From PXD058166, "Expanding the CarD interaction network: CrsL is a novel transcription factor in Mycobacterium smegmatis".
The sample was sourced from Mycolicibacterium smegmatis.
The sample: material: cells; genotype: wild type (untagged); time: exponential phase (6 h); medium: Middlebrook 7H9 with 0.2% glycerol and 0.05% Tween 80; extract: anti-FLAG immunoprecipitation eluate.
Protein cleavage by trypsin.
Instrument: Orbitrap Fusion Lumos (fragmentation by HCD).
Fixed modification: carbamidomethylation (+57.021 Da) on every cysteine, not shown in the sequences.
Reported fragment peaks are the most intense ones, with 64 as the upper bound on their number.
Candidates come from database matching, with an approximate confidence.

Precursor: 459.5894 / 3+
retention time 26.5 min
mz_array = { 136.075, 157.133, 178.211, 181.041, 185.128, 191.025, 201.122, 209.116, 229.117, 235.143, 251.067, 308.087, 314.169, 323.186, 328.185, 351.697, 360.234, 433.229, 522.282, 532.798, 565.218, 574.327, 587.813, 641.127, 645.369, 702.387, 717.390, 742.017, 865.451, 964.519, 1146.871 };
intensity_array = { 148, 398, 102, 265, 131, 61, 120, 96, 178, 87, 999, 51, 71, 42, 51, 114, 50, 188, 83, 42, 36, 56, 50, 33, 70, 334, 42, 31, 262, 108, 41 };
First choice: AIEVVYGADVKGR (99%)
Mods: none; Calculated mass: 1375.7460 Da; Precursor error: +0.3 ppm; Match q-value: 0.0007; Order not shown by the fragments: A1-I2, D9-V10, K11-R13
Identified fragments: 360.234 = y3 | 574.327 = y5 | 645.369 = y6 | 323.186 = y6++ | 702.387 = y7 | 351.697 = y7++ | 865.451 = y8 | 433.229 = y8++ | 964.519 = y9 | 185.128 = b2 | 314.169 = b3 | 587.813 = y11-H2O++ | 157.133 = a2 | 201.122 = internal EV-CO | 229.117 = internal EV | 328.185 = internal EVV | 136.075 = Y immonium